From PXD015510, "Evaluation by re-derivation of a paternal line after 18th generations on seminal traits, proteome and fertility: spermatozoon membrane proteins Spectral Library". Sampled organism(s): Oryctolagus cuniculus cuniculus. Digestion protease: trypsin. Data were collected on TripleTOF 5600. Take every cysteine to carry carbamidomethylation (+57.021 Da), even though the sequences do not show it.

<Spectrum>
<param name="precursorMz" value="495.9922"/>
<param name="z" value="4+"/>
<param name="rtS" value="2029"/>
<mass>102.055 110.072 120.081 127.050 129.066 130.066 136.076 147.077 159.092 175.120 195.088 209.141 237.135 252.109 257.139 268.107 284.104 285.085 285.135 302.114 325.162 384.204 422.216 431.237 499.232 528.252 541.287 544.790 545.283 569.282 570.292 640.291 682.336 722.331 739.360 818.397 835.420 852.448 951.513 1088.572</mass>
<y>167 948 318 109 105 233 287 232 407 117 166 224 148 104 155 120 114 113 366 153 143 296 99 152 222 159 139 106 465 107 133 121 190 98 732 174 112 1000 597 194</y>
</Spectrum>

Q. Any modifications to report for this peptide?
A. No modification to report.

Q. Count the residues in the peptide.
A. The peptide has 17 residues.

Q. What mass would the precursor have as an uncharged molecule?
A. Subtract 1.00728 from the m/z and multiply the result by 4: 1979.940 Da.

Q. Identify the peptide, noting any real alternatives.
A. SSGNWDVFHVLGHNQQR
ID confidence: very high, 99%

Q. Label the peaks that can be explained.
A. 852.448: y_7, 110.072: Imm-H, 739.360: y_6, 951.513: y_8, 545.283: y_4, 159.092: Imm-W, 285.135: int. FH, 120.081: Imm-F, 384.204: int. VFH, 147.077: a_2, 209.141: int. HV-CO, 499.232: int. DVFH, 1088.572: y_9, 682.336: y_5, 195.088: int. GH, 528.252: y_4-NH3, 257.139: int. FH-CO, 302.114: int. WD, 431.237: y_3, 237.135: int. HV, 175.120: y_1, 835.420: y_7-NH3, 544.790: y_9(2+), 252.109: int. HN, 422.216: int. LGHN, 722.331: y_6-NH3

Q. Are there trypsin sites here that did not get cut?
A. None were missed.

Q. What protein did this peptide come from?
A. Peptidase M60 domain-containing protein (A0A5F9CFD8), residues 740 to 756; number of other genes with the same peptide: 2.

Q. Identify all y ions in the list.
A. y1, y3, y4, y5, y6, y7, y8 and y9.

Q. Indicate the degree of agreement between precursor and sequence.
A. The calculated m/z equals 495.9910; accordingly, the error equals +2.3 ppm.